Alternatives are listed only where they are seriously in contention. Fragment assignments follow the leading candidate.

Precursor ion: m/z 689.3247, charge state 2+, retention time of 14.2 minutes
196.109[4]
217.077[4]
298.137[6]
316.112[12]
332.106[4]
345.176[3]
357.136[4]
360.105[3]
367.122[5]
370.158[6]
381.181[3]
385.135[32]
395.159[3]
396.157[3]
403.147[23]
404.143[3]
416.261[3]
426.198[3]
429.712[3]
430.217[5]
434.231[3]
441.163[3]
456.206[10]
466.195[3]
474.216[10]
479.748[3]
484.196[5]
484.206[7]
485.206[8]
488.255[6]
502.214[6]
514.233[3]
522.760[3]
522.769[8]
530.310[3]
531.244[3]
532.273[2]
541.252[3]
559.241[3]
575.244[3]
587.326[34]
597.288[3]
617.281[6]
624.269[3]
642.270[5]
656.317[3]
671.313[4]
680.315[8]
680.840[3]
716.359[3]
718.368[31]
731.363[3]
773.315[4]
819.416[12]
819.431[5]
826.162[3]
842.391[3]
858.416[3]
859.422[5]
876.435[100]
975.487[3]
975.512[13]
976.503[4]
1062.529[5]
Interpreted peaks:
y3	416.261
y4	530.310
y5	587.326
y6	718.368
y7	819.416
y8	876.435
y9	975.512
y9^2+	488.255
y10	1062.529
b3	316.112
b4	403.147
b5	502.214
b6	559.241
y8-H2O	858.416
y8-H2O^2+	429.712
y9-NH3^2+	479.748
y10-H2O^2+	522.769
b4-H2O	385.135
b5-H2O	484.206
b7-H2O	642.270
b8-H2O	773.315
a5	474.216
a6	531.244
precursor-H2O^2+	680.315
int SVGT	345.176
Candidate: ADESVGTMGNRLQ
ID confidence: very strong
Monoisotopic mass: 1376.6354 Da; Matched intensity: 69%; Bonds covered: 8 of 12; Protein match: Fructose-bisphosphate aldolase B (Aldob, Q91Y97); Location: 33-45; Order not fixed by the main ion series: A1-E3, R11-Q13

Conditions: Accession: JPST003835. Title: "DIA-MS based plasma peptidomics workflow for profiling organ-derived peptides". The sample analysed here came from Mus musculus. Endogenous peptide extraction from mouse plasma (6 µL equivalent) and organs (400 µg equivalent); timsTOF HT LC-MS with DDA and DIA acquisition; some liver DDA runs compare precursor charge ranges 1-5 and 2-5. The sample: material: kidney; extract: endogenous peptide extract. No protease was added before measurement. Data were collected on timsTOF HT.